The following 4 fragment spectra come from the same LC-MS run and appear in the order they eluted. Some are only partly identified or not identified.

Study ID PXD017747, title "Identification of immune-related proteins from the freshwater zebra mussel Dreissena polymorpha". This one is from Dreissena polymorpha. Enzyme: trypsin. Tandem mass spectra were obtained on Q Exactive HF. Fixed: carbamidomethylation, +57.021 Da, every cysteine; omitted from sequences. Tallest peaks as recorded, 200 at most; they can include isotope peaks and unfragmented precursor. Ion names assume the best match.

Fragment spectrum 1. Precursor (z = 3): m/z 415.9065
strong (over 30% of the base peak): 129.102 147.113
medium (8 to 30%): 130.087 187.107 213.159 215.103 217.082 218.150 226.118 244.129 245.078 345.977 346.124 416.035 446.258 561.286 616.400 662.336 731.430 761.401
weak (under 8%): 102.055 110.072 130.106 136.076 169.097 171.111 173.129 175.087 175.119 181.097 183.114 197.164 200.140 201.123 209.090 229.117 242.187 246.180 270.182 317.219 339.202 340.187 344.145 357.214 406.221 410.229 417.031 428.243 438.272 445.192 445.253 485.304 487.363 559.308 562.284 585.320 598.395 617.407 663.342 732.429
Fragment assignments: -
Shortlist: unassigned

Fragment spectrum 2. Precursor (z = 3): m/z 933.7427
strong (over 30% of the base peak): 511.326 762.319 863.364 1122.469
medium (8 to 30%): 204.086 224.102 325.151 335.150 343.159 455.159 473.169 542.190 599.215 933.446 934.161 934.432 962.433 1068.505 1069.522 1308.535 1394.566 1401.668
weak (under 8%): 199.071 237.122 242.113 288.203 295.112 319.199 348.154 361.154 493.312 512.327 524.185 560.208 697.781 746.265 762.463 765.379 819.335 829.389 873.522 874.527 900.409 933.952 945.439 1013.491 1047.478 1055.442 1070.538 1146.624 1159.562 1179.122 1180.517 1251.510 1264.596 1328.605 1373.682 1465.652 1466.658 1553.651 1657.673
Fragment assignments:
y3+ +TAK 319.199
y7+ 829.389
y8+ +A 900.409
y9+ +I 1013.491
y12+ +DAE 1328.605
y13+ +H 1465.652
y7-CH4SO+ 765.379
y12-CH4SO+ 1264.596
y13-CH4SO+ 1401.668
y19-NH3++ 1055.442
b3-H2O+ 242.113
b4-H2O+ 343.159
b15-H2O++ 819.335
y13+ isotope 1466.658
Shortlist:
  GTTTYFSSNCNVHDAEIASEFM[+15.9949]TAK picked at isotope +2 (0.85)
  something else (0.15)

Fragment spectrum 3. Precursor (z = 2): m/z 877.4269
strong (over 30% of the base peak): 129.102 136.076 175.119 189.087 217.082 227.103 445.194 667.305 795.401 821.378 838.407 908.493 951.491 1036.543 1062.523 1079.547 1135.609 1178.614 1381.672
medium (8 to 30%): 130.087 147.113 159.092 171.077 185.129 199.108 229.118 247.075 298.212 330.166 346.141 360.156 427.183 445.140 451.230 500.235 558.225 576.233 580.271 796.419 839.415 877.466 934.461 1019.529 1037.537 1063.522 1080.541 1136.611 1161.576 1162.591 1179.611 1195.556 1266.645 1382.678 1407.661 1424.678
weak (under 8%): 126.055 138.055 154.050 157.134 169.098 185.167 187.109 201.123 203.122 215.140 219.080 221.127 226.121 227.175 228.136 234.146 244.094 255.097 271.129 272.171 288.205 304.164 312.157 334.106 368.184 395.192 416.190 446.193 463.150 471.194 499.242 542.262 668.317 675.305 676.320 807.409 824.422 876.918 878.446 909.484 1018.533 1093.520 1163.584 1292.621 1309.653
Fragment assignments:
y1+ +R 175.119
y2+ +E 304.164
y3+ +F 451.230
y4+ +E 580.271
y5+ +S 667.305
y6+ +K[+43.0058] 838.407
y7+ +I 951.491
y8+ +Q 1079.547
y9+ +V 1178.614
y10+ +M 1309.653
y11+ +D 1424.678
b2+ +SE 217.082
b3+ +I 330.166
b4+ +D 445.194
b5+ +M 576.233
b6+ +V 675.305
y6-NH3+ 821.378
y7-NH3+ 934.461
y8-NH3+ 1062.523
y10-NH3+ 1292.621
y11-NH3+ 1407.661
b3-H2O+ 312.157
b4-H2O+ 427.183
b5-H2O+ 558.225
a2+ 189.087
internal ID-CO 201.123
internal DM-CO 219.080
internal VQ 228.136
internal ID 229.118
internal DM 247.075
internal DMV 346.141
internal IDM 360.156
b4+ isotope 446.193
y6+ isotope 839.415
y8-NH3+ isotope 1063.522
y8+ isotope 1080.541
y9+ isotope 1179.611
Shortlist:
  SEIDMVQIK[+43.0058]SEFER (0.90)

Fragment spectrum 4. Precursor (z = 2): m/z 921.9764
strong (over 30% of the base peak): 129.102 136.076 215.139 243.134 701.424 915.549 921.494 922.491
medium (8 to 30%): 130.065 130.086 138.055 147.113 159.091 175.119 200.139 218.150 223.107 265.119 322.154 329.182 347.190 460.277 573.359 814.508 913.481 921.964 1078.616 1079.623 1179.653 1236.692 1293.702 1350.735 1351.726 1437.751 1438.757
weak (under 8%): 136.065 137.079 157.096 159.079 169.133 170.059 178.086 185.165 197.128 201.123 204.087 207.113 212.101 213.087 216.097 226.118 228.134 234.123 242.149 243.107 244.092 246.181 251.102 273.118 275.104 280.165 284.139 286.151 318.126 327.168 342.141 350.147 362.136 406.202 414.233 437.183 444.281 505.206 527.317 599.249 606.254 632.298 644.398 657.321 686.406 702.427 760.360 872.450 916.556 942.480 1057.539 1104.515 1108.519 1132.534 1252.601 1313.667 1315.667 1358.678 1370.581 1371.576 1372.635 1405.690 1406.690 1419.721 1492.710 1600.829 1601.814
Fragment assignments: -
Shortlist: unidentified